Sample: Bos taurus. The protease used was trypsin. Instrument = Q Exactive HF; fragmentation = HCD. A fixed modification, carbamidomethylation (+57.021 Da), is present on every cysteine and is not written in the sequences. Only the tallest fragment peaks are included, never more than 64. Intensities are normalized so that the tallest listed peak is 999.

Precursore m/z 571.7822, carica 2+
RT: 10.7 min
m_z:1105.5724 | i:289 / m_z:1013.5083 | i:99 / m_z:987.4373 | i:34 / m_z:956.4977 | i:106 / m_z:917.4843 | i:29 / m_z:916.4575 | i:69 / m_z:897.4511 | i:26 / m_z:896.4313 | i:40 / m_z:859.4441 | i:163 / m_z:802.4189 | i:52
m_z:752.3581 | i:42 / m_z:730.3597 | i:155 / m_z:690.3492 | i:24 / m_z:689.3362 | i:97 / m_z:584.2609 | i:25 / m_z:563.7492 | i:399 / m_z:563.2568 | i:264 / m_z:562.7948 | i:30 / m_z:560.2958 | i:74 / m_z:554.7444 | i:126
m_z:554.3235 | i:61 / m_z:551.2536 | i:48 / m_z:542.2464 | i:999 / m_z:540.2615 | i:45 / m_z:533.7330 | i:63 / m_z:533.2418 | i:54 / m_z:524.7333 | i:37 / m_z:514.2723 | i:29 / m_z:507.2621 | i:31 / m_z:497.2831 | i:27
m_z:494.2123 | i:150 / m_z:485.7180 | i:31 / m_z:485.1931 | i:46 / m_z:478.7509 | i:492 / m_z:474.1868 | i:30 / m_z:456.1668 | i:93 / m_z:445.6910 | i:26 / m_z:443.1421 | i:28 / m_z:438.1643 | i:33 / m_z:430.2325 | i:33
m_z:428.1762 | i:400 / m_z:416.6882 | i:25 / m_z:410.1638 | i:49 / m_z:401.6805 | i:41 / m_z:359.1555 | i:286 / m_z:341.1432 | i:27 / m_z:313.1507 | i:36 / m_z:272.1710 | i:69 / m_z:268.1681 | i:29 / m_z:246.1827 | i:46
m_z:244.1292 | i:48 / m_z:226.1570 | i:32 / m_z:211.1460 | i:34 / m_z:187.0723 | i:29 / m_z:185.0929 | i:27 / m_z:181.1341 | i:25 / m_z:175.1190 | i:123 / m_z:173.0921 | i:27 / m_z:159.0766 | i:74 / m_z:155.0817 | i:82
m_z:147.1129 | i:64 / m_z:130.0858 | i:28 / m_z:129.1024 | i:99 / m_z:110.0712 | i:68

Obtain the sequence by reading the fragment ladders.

With a charge of 2+, the precursor at m/z 571.7822 amounts to 1141.550 Da as a neutral molecule.

y series, C-terminal end first, starting from the mass of water plus a proton (19.018):
y1 175.1190: +156.1012 = R
y2 272.1710: +97.0520 = P
y4 560.2958: +288.1248 = a gap that fits C(+57.02) + K (order open)
y5 689.3362: +129.0404 = E
y6 802.4189: +113.0827 = L/I
y7 859.4441: +57.0252 = G
y8 956.4977: +97.0536 = P
Difference between MH+ and the last y ion: 186.06 = a gap that fits W, or A + D, or E + G (order open)

b ions, from the N-terminus, starting at a proton (1.007):
b(n) 187.0723: +186.0650 = a gap that fits W, or A + D, or E + G (order open)
b(n) 341.1432: +154.0709 = a gap that fits G + P (order open)

What the steps support is {186.0650}PGLE{288.1248}PR; they leave the rest open. Each L may be isoleucine.

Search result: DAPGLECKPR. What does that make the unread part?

DA accounts for the 186.0650 gap (calc. 186.064).
C[Carbamidomethyl]K accounts for the 288.1248 gap (calc. 288.126).
Total: 1141.555 Da calculated, 1141.550 Da from the precursor.

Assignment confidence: 0.99
Matched peaks: 175.1190 [y1 +R], 272.1710 [y2 +P], 560.2958 [y4 +CK], 689.3362 [y5 +E], 802.4189 [y6 +L], 859.4441 [y7 +G], 430.2325 [y7^2], 956.4977 [y8 +P], 478.7509 [y8^2], 514.2723 [y9^2 +A], 187.0723 [b2 +DA], 341.1432 [b4 +PG], 159.0766 [a2], 313.1507 [a4]